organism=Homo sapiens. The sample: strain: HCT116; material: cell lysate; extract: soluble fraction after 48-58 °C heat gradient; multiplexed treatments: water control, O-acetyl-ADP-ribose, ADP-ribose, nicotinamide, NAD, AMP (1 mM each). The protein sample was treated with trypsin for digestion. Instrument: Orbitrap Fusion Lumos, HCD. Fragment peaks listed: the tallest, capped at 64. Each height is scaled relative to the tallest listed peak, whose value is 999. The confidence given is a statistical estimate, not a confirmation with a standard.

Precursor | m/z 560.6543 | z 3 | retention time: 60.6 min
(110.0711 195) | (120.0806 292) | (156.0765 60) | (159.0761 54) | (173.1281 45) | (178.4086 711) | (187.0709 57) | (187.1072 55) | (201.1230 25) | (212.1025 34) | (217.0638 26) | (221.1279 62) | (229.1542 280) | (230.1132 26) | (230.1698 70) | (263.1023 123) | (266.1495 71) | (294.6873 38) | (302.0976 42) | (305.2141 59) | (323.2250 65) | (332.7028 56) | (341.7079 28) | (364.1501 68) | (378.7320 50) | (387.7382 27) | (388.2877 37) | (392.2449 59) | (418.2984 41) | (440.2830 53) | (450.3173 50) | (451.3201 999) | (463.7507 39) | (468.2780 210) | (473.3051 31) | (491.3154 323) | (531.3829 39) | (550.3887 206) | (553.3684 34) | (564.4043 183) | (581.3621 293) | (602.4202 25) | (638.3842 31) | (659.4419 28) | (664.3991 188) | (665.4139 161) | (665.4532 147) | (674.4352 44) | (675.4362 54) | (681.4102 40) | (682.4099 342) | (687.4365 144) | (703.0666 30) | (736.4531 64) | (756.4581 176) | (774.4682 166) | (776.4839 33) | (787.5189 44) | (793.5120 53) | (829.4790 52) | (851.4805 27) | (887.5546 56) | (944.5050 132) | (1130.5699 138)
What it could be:
1) (tmtpro)-YLTFDADVK(tmtpro) (99%)
Formula: C66[13C]14H124N12[15N]4O22 | Mass error: -1.0 ppm | Intensity explained: 49% | Bonds covered: 8 of 8 | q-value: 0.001 | From protein: Protein unc-45 homolog A (UNC45A, Q9H3U1) | Residues: 553-561 | Organism: Homo sapiens | Measured neutral mass: 1678.941 Da | Order not shown by the fragments: none
Peak assignments: 120.0806 -> imm. F, 159.0761 -> internal DA-CO, 187.0709 -> internal DA, 263.1023 -> internal FD, 302.0976 -> internal DAD, 305.2141 -> intact tag, 364.1501 -> internal TFD, 440.2830 -> a1, 451.3201 -> y1, 468.2780 -> b1, 550.3887 -> y2, 553.3684 -> a2, 581.3621 -> b2, 664.3991 -> b3-H2O, 665.4139 -> y3, 682.4099 -> b3, 736.4531 -> y4, 829.4790 -> b4, 851.4805 -> y5, 944.5050 -> b5, 1130.5699 -> b7